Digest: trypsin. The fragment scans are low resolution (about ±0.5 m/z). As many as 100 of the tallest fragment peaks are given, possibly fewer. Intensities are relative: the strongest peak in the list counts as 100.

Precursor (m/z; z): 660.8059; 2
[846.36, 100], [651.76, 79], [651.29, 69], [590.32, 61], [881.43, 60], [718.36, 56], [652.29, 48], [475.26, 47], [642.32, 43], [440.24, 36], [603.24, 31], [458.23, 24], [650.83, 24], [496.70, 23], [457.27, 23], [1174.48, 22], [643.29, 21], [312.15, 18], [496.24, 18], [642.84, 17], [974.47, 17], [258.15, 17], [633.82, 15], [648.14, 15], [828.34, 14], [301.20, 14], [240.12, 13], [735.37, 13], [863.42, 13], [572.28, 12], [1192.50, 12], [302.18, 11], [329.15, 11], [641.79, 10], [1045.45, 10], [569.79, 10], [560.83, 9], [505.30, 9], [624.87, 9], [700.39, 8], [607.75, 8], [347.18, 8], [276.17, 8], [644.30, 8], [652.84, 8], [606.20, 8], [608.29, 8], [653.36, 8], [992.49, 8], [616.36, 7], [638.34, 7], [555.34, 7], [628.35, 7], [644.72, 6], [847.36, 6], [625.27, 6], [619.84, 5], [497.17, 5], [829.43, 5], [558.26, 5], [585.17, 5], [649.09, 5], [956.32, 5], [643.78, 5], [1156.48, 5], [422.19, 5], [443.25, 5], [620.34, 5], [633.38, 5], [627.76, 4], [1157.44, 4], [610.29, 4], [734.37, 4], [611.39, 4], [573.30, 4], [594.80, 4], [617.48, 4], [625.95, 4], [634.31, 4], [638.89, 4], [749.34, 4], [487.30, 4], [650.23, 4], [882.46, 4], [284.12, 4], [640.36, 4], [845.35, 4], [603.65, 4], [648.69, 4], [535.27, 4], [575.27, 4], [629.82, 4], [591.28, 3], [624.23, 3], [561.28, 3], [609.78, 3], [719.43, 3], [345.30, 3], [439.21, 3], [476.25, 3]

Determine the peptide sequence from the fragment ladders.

The uncharged mass of the precursor at m/z 660.8059 (2+) is 1319.597 Da.

y-ion series, C-terminus onward, starting at 19.018 (water plus a proton):
y2 276.17: +257.15 = a gap that may be A + W, or C(+57.02) + P, or E + K/Q, or R + T (this step gives no order)
y3 347.18: +71.01 = A
y4 475.26: +128.08 = K/Q
y5 590.32: +115.06 = D
y6 718.36: +128.04 = K/Q
y7 881.43: +163.07 = Y
Taking the last y ion from MH+ leaves 439.17 = an unread stretch

b series, read from the N-terminus, beginning at a proton (1.007):
b ion 312.15: +311.14 = an unread stretch
b ion 440.24: +128.09 = K/Q
b ion 603.24: +163.00 = Y
b ion 846.36: +243.12 = a gap that may be D + K/Q, or E + N, or G + W, or R + S (this step gives no order)
b ion 974.47: +128.11 = K/Q
b ion 1045.45: +70.98 = A
b ion 1174.48: +129.03 = E
Mass difference, last b ion to MH+ minus H2O: 128.11 = K/Q

So far the sequence reads {311.14}(K/Q)Y(K/Q)D(K/Q)AE(K/Q), with masses in place of the unread parts.

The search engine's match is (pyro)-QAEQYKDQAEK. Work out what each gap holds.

311.14 Da is (pyro)-QAE, whose residues add up to 311.112.
Its calculated mass is 1319.599 Da, and the precursor gives 1319.597.

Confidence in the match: confident, 99%
Fragment matches:
- y2, 276.17
- y3, 347.18
- y4, 475.26
- y5, 590.32
- y6, 718.36
- y7, 881.43
- y8^2, 505.30
- y9^2, 569.79
- b3, 312.15
- b4, 440.24
- b5, 603.24
- b7, 846.36
- b8, 974.47
- b9, 1045.45
- b10, 1174.48
- y2-18, 258.15
- y3-18, 329.15
- y4-18, 457.27
- y4-17, 458.23
- y5-18, 572.28
- y6-18, 700.39
- y7-18, 863.42
- y8-17, 992.49
- y10-17, 1192.50
- b4-18, 422.19
- b5-18, 585.17
- b7-18, 828.34
- b8-18, 956.32
- b10-18, 1156.48
- a3, 284.12
- a5, 575.27
- precursor-18^2, 651.76
- y4 isotope, 476.25
- y5 isotope, 591.28
- y6 isotope, 719.43
- b7 isotope, 847.36
- y7 isotope, 882.46